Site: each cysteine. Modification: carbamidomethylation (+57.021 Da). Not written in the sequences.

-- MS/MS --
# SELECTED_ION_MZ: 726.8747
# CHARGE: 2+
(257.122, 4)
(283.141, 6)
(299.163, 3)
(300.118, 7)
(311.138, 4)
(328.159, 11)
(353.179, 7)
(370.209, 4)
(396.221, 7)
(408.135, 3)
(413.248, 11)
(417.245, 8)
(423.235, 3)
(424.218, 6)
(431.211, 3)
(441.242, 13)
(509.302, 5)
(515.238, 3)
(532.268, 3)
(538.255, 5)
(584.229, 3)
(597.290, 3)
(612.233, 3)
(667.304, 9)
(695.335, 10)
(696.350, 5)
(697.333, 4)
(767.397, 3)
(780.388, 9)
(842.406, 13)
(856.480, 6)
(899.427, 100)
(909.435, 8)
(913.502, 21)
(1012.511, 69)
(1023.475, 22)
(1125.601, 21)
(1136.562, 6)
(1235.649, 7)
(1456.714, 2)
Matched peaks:
417.245	y3 +EIR
532.268	y4 +D
695.335	y5 +Y
842.406	y6 +F
899.427	y7 +G
1012.511	y8 +I
1125.601	y9 +L
328.159	b4
441.242	b5 +L
515.238	y4-NH3
1235.649	y10-H2O
311.138	b4-NH3
423.235	b5-H2O
424.218	b5-NH3
413.248	a5
257.122	GAQ internal
370.209	GAQL internal
Top hit: AGAQLIGFYDEIR (prob. 99%)
Modifications: none
Calculated monoisotopic mass: 1451.7409 Da
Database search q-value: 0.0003
Protein: Inter-alpha-trypsin inhibitor heavy chain H5 (Itih5, Q8BJD1)
Residues: 467-479
Residues whose order the peaks leave open: A1-Q4, E11-R13

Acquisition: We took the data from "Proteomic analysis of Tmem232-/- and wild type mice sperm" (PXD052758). Species sampled: Mus musculus. Sample conditions: material: sperm from caudal epididymis; time: 8 weeks old; multiplexed genotypes: Tmem232 knockout and wild type. Digestion was done with trypsin. Acquisition was done on timsTOF Pro. Note that fragments of known charge are reported as if singly charged.